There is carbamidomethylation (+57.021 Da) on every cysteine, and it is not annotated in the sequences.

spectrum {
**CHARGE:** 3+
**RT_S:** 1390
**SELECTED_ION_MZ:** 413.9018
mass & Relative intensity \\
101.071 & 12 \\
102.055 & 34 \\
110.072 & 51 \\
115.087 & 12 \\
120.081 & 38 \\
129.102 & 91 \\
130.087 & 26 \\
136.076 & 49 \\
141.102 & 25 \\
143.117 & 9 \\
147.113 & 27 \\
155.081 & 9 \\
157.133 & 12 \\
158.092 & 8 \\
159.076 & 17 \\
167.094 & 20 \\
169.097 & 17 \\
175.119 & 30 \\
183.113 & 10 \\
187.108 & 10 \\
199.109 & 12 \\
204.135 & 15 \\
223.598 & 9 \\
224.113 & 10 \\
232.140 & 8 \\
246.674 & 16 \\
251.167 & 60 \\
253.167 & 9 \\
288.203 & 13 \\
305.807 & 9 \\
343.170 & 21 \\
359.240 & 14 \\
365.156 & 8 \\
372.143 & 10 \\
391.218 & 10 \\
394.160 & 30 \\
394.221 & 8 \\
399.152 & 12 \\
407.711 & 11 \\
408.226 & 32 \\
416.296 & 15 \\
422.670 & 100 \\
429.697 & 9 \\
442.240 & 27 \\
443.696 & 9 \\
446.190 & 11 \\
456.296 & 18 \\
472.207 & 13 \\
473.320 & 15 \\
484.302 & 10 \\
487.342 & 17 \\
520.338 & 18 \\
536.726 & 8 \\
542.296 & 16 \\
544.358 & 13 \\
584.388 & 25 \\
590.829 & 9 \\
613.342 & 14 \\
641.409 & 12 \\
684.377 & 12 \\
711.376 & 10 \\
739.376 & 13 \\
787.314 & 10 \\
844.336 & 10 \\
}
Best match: unknown
Precursor neutral mass: 1238.684 Da

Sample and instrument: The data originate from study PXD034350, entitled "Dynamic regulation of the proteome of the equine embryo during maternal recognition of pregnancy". The sample was obtained from Equus caballus. Experimental condition: material: embryo (conceptus). Proteins were proteolysed with trypsin. Data were collected with HCD fragmentation on Q Exactive HF.